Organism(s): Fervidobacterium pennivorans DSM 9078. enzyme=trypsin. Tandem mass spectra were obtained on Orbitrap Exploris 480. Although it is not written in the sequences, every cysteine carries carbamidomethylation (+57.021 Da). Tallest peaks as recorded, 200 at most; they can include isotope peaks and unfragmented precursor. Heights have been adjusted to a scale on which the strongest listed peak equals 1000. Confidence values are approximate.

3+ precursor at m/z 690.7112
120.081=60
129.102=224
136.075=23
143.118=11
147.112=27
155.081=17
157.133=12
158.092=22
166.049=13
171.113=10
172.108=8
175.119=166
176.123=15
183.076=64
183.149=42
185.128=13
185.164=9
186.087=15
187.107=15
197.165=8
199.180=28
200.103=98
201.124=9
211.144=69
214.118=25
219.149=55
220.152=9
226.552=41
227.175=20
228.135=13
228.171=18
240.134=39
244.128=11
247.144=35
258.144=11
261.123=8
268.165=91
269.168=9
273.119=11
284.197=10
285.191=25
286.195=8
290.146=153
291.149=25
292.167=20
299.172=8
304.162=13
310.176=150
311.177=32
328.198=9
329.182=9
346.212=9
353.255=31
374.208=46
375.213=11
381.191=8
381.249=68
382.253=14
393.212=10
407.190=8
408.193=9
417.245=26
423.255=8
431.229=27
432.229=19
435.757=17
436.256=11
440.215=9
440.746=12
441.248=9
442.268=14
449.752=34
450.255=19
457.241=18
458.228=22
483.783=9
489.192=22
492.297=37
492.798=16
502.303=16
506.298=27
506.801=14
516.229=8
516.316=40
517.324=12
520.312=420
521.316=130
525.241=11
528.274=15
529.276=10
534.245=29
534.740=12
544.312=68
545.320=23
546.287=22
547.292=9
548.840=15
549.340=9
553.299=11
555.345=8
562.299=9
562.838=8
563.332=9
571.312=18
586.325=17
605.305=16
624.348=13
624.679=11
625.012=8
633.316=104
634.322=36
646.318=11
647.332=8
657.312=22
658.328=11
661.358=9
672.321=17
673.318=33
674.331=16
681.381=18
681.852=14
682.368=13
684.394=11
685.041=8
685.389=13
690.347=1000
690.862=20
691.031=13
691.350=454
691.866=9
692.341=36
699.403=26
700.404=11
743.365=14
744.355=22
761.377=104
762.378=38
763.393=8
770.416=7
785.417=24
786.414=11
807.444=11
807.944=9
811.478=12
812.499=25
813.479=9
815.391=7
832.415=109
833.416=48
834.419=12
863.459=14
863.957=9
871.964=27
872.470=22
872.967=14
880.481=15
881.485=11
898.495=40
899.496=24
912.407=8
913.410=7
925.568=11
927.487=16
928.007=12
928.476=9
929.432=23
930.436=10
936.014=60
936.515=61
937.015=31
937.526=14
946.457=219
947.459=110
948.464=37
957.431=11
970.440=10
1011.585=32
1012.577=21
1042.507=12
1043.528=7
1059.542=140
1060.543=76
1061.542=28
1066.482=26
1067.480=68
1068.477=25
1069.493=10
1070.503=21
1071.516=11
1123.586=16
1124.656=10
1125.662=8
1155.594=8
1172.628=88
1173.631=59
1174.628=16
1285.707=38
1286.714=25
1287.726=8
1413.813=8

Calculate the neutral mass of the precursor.
The m/z less the proton mass (1.00728), all multiplied by 3, is 2069.112 Da.

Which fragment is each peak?
  175.119 y(1)
  304.162 y(2)
  417.245 y(3)
  546.287 y(4)
  633.316 y(5)
  761.377 y(6)
  381.191 y(6)^2
  832.415 y(7)
  946.457 y(8)
  1059.542 y(9)
  1172.628 y(10)
  1285.707 y(11)
  1413.813 y(12)
  807.444 y(14)^2
  871.964 y(15)^2
  936.014 y(16)^2
  624.348 y(16)^3
  200.103 b(2)
  328.198 b(3)
  457.241 b(4)
  528.274 b(5)
  657.312 b(6)
  785.417 b(7)
  393.212 b(7)^2
  898.495 b(8)
  449.752 b(8)^2
  1011.585 b(9)
  506.298 b(9)^2
  1124.656 b(10)
  562.838 b(10)^2
  158.092 y(1)-NH3
  743.365 y(6)-H2O
  744.355 y(6)-NH3
  815.391 y(7)-NH3
  408.193 y(7)-NH3^2
  929.432 y(8)-NH3
  1042.507 y(9)-NH3
  1155.594 y(10)-NH3
  863.459 y(15)-NH3^2
  183.076 b(2)-NH3
  440.215 b(4)-NH3
  880.481 b(8)-H2O
  440.746 b(8)-H2O^2
  172.108 a(2)
  685.041 precursor-NH3^3
  299.172 int(INA)
  329.182 int(KEA)
  442.268 int(AEKI)
  176.123 y(1) isotope
  441.248 b(8)-H2O^2 isotope
  450.255 b(8)^2 isotope
  506.801 b(9)^2 isotope
  529.276 b(5) isotope
  547.292 y(4) isotope
  624.679 y(16)^3 isotope
  625.012 y(16)^3 2nd isotope
  634.322 y(5) isotope
  762.378 y(6) isotope
  786.414 b(7) isotope
  807.944 y(14)^2 isotope
  833.416 y(7) isotope
  834.419 y(7) 2nd isotope
  863.957 y(15)-NH3^2 isotope
  872.470 y(15)^2 isotope
  872.967 y(15)^2 2nd isotope
  881.485 b(8)-H2O isotope
  899.496 b(8) isotope
  930.436 y(8)-NH3 isotope
  936.515 y(16)^2 isotope
  937.015 y(16)^2 2nd isotope
  947.459 y(8) isotope
  948.464 y(8) 2nd isotope
  1060.543 y(9) isotope
  1061.542 y(9) 2nd isotope
  1125.662 b(10) isotope
  1173.631 y(10) isotope
  1174.628 y(10) 2nd isotope
  1286.714 y(11) isotope
  1287.726 y(11) 2nd isotope

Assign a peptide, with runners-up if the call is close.
1) AQKEAEKIIINAQSEIER | 0.99